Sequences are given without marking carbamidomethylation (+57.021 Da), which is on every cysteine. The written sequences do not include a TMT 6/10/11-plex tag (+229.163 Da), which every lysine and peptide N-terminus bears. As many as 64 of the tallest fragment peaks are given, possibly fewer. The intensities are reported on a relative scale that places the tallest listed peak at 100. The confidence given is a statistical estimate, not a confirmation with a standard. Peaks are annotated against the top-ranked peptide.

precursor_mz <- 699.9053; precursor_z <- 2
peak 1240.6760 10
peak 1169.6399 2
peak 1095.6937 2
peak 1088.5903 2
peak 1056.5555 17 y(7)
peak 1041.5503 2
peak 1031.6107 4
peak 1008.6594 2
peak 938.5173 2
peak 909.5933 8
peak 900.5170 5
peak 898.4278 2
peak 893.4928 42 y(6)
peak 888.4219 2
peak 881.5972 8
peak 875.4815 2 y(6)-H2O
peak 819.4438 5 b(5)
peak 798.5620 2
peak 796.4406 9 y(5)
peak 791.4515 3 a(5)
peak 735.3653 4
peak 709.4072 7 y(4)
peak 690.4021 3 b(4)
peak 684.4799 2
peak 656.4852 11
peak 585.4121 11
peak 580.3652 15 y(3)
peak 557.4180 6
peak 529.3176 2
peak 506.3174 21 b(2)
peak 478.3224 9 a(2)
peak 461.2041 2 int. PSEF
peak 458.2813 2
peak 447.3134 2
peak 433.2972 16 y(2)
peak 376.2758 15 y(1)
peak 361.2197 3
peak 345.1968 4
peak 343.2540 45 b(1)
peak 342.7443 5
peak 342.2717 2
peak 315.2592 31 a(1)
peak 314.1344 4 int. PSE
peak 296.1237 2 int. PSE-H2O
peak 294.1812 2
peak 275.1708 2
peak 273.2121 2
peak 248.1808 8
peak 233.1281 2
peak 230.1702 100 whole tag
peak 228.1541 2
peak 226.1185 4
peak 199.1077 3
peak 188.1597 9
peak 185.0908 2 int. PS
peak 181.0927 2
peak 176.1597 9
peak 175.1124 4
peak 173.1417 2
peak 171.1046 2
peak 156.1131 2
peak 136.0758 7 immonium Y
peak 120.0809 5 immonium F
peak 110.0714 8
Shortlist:
1. IYPSEFGK	0.99
Molecular formula: C61[13C]8H105N11[15N]2O17
Precursor mass error: -0.0 ppm
Matched intensity: 68%
Bonds covered: 7 of 7
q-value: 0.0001
Neutral mass: 1397.796 Da
Stretches of unproven order: none

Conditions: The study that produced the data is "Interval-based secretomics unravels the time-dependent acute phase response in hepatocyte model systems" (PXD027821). The sample was prepared from Homo sapiens. Digestion protease: trypsin. MS used: Q Exactive.